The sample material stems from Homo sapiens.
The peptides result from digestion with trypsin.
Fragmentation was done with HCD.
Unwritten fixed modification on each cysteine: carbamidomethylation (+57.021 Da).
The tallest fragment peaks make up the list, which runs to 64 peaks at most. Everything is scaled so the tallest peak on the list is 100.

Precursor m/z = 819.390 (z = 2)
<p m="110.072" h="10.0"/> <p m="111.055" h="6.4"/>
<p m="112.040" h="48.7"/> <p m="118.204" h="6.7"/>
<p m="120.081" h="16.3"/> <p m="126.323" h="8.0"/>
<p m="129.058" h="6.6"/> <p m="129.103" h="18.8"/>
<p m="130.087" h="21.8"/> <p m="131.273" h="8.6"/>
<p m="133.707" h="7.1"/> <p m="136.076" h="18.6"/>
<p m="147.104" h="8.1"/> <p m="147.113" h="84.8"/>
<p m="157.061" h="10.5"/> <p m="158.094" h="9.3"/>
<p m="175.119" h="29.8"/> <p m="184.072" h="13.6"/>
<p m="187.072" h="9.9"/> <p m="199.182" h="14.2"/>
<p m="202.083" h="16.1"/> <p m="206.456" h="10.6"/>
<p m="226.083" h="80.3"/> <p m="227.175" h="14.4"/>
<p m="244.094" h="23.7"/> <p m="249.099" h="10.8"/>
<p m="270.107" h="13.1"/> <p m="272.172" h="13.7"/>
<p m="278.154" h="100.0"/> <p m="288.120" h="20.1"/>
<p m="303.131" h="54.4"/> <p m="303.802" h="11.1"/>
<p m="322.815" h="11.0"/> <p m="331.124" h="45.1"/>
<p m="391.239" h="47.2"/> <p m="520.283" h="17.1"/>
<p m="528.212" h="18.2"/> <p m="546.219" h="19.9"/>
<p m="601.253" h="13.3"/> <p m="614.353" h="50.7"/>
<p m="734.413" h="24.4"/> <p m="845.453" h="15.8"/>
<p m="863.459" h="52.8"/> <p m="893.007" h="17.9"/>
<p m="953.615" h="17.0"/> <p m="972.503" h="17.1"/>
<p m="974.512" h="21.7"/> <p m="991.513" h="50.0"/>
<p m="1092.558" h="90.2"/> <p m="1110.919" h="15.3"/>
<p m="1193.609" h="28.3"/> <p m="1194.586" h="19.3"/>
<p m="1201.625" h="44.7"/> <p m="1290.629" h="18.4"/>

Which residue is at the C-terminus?
Lysine (K)

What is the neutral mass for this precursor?
The calculation (m/z − 1.00728) × 2 returns 1636.765 Da.

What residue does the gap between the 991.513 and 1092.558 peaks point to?
The gap comes to 101.045. The residue that fits is threonine (T), residue mass 101.048.

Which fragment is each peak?
147.113: y(1) +K | 278.154: y(2) +M | 391.239: y(3) +I | 520.283: y(4) +E | 734.413: y(6) +TL | 863.459: y(7) +E | 991.513: y(8) +Q | 1092.558: y(9) +T | 1193.609: y(10) +T | 244.094: b(2) +(+42.01)-SN | 331.124: b(3) +S | 546.219: b(5) +NT | 129.103: y(1)-H2O | 130.087: y(1)-NH3 | 845.453: y(7)-H2O | 1290.629: y(11)-NH3 | 226.083: b(2)-H2O | 528.212: b(5)-H2O | 303.131: a(3) | 184.072: internal NS-H2O | 202.083: internal NS

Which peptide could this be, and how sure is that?
(+42.01)-SNSNTTQETLEIMK
Confidence: very high

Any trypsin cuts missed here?
Zero missed sites.